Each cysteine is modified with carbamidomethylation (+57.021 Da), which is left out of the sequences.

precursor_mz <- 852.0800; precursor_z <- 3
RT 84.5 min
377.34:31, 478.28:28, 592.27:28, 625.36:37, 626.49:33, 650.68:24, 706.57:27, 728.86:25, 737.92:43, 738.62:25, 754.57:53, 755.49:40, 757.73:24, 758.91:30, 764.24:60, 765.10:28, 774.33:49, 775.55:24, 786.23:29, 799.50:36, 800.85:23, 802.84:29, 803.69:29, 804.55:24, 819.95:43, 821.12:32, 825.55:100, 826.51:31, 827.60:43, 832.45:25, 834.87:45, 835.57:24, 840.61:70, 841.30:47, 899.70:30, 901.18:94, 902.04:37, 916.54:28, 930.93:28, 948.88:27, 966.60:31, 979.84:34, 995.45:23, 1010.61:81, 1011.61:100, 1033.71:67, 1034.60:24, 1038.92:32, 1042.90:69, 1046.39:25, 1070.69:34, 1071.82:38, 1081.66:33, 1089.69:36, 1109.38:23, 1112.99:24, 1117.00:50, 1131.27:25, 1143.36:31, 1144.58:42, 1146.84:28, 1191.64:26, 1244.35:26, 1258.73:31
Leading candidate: IDNEPAYLDILDTAGQAEFTAMR
Match probability: 99%
Also possible: none
Modifications: none
Formula: C111H172N28O39S
Mass error: +4.9 ppm
Matched intensity: 29%
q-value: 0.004
Neutral mass: 2553.218 Da
Peaks accounted for: 825.55 is y7, 901.18 is b17++, 1010.61 is y9, 754.57 is y6, 819.95 is y15++, 1144.58 is b10, 625.36 is y5, 1089.69 is b20++, 1081.66 is y10, 1038.92 is b19++, 826.51 is y7 isotope, 377.34 is y3, 592.27 is y11++, 478.28 is y4, 916.54 is b8

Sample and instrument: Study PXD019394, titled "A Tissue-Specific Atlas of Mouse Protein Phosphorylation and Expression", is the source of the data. Biological source: Mus musculus. Conditions of this sample: run type: fraction series; material: brain; extract: whole proteome, in-gel tryptic digest; fraction: 10. The protease used was trypsin. Acquisition: CID on LTQ Orbitrap. Fragments were measured at unit resolution, so match them within 0.5 m/z.